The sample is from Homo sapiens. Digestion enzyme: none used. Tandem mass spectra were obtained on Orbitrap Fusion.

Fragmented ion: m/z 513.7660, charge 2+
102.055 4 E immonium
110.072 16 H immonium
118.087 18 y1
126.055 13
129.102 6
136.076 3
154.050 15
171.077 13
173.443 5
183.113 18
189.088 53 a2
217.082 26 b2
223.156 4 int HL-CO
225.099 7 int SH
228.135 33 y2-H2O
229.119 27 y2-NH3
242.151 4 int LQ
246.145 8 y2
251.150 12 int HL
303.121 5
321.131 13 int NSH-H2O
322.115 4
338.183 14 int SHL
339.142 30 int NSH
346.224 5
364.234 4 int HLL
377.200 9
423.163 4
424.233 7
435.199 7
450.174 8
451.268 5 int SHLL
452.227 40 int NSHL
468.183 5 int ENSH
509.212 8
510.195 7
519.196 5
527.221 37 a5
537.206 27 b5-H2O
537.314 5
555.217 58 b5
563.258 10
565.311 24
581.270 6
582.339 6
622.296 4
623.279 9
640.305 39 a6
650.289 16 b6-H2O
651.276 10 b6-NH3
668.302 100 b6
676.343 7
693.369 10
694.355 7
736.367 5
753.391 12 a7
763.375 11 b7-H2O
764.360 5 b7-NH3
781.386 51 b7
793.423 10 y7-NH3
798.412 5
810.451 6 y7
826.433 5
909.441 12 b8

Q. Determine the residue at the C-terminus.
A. Valine [V].

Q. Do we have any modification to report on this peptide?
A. No.

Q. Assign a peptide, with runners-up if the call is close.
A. SENSHLLQV [probable]